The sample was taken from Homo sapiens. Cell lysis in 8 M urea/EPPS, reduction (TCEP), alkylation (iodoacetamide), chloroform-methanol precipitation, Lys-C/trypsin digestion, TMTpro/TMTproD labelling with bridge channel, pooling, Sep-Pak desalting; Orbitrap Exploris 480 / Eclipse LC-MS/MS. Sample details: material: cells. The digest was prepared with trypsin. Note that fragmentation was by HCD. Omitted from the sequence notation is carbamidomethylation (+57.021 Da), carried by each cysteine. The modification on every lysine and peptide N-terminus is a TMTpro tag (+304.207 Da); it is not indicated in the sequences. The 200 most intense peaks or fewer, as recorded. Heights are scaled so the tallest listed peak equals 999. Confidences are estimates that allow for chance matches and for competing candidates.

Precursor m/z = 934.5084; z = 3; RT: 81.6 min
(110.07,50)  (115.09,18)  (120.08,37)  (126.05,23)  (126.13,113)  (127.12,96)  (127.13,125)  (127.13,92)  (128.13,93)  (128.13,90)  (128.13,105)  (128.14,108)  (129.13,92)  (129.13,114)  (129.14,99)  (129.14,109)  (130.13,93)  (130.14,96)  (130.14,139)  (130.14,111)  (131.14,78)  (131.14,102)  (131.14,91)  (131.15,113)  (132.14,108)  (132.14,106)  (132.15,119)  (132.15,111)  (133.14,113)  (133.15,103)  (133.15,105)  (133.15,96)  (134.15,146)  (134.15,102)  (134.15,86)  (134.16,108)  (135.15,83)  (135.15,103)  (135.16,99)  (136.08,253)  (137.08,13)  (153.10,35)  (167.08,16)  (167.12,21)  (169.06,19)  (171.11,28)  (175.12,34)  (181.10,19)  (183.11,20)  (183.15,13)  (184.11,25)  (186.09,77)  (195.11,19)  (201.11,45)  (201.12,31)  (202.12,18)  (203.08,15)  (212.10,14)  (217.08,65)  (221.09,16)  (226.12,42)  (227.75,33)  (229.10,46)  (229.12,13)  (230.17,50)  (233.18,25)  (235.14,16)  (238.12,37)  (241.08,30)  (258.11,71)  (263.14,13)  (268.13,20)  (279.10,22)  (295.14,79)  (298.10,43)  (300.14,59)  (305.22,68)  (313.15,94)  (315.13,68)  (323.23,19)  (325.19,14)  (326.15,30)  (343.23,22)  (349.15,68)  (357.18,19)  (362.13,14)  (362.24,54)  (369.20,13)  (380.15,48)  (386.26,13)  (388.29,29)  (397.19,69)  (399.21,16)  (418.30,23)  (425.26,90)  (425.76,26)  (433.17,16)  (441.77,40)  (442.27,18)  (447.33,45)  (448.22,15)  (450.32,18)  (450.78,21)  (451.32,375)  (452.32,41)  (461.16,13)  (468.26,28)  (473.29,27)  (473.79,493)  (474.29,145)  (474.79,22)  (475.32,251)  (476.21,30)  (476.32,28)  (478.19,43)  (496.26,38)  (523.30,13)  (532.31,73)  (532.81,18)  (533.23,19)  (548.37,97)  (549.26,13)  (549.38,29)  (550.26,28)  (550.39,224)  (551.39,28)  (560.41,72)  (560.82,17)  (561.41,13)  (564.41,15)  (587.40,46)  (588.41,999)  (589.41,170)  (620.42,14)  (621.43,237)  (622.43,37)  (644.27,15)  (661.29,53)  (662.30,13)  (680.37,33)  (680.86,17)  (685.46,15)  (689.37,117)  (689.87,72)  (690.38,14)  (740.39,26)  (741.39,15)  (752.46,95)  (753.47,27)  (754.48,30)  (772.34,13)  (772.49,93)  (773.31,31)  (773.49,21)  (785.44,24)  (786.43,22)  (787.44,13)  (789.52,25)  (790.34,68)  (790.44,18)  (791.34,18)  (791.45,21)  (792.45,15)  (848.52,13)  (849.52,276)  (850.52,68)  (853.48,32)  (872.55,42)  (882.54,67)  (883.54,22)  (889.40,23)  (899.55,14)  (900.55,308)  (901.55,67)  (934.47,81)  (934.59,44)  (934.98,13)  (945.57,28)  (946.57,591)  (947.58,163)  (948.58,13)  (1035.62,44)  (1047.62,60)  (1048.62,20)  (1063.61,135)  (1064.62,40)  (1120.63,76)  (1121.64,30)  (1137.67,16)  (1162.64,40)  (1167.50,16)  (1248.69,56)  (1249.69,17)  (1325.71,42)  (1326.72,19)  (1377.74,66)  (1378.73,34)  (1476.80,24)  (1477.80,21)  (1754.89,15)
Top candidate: GLLPSQYGQEVYDTPPMAVK
Confidence in the match: confident
PTMs: only the fixed ones; Chemical formula: C115[13C]14H203N25[15N]4O37S; Monoisotopic mass: 2800.4966 Da; Precursor mass error: +2.4 ppm; Explained intensity: 84%; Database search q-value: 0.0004; Source protein: Breast cancer anti-estrogen resistance protein 1 (BCAR1, P56945); Taxon: Homo sapiens; Observed mass: 2800.503 Da; Residues the ladder does not order: none
Assigned peaks: 126.13 tag reporter; 127.12 tag reporter; 127.13 tag reporter; 127.13 tag reporter; 128.13 tag reporter; 128.13 tag reporter; 128.13 tag reporter; 128.14 tag reporter; 129.13 tag reporter; 129.13 tag reporter; 129.14 tag reporter; 129.14 tag reporter; 130.13 tag reporter; 130.14 tag reporter; 130.14 tag reporter; 130.14 tag reporter; 131.14 tag reporter; 131.14 tag reporter; 131.14 tag reporter; 131.15 tag reporter; 132.14 tag reporter; 132.14 tag reporter; 132.15 tag reporter; 132.15 tag reporter; 133.14 tag reporter; 133.15 tag reporter; 133.15 tag reporter; 133.15 tag reporter; 134.15 tag reporter; 134.15 tag reporter; 134.15 tag reporter; 134.16 tag reporter; 135.15 tag reporter; 135.15 tag reporter; 135.16 tag reporter; 136.08 imm. Y; 137.08 imm. Y M+1; 167.12 internal PP-CO; 171.11 internal AV; 186.09 internal GQ; 195.11 internal PP; 201.11 internal PM-CO; 201.12 internal EV-CO; 203.08 internal MA; 217.08 internal DT; 221.09 internal YG; 229.10 internal PM; 229.12 internal EV; 235.14 internal VY-CO; 258.11 internal QE; 263.14 internal VY; 279.10 internal YD; 295.14 internal PSQ-H2O; 300.14 internal PMA; 305.22 tag ion; 313.15 internal PSQ; 315.13 internal GQE; 326.15 internal PPM; 349.15 internal QYG; 357.18 internal QEV; 362.13 internal YDT-H2O; 362.24 b1; 380.15 internal YDT; 397.19 internal PPMA; 399.21 internal PMAV; 425.26 y5^2; 425.76 y5^2 M+1; 447.33 a2; 451.32 y1; 452.32 y1 M+1; 473.79 y6^2; 474.29 y6^2 M+1; 474.79 y6^2 M+2; 475.32 b2; 476.21 internal PSQY; 476.32 b2 M+1; 478.19 internal YGQE; 496.26 internal PPMAV; 533.23 internal PSQYG; 550.39 y2; 551.39 y2 M+1; 560.41 a3; 561.41 a3 M+1; 588.41 b3; 589.41 b3 M+1; 621.43 y3; 622.43 y3 M+1; 661.29 internal PSQYGQ; 662.30 internal PSQYGQ M+1; 685.46 b4; 752.46 y4; 753.47 y4 M+1; 754.48 b5-H2O; 772.49 b5; 773.49 b5 M+1; 849.52 y5; 850.52 y5 M+1; 872.55 a6; 882.54 b6-H2O; 883.54 b6-H2O M+1; 900.55 b6; 901.55 b6 M+1; 946.57 y6; 947.58 y6 M+1; 948.58 y6 M+2; 1035.62 a7; 1047.62 y7; 1048.62 y7 M+1; 1063.61 b7; 1064.62 b7 M+1; 1120.63 b8; 1121.64 b8 M+1; 1162.64 y8; 1248.69 b9; 1249.69 b9 M+1; 1325.71 y9; 1326.72 y9 M+1; 1377.74 b10; 1378.73 b10 M+1; 1476.80 b11; 1477.80 b11 M+1; 1754.89 b13